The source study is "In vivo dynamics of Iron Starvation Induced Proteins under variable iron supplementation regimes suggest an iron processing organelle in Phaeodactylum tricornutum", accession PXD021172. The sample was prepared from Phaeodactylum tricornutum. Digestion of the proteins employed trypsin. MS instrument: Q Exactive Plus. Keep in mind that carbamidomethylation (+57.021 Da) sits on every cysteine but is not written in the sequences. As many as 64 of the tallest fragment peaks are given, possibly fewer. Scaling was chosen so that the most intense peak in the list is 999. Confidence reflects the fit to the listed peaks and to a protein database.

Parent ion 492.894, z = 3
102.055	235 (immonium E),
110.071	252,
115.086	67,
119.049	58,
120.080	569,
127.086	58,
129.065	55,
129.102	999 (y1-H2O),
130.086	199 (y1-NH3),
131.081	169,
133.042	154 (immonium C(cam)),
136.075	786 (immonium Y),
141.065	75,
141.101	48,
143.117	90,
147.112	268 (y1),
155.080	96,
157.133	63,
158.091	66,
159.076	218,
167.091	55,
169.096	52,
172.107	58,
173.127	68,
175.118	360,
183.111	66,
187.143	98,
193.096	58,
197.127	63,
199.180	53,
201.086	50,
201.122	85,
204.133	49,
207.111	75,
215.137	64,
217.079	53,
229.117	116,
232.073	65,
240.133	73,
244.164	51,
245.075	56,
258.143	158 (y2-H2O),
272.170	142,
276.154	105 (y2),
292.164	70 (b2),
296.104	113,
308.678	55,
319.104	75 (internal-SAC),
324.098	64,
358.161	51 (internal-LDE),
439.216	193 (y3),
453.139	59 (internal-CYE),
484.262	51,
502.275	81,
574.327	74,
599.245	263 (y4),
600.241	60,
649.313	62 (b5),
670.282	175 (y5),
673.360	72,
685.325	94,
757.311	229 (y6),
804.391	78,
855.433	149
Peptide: YKLDEASACYEK, 99%
Mods: only the fixed ones
Elemental formula: C64H97N15O23S
Calculated monoisotopic mass: 1475.6602 Da
Matched intensity: 47%
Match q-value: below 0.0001
Protein: Ancillary SecYEG translocon subunit/Cell division coordinator CpoB TPR domain-containing protein (PTTT1_LOCUS40131, A0A8J9SBI4)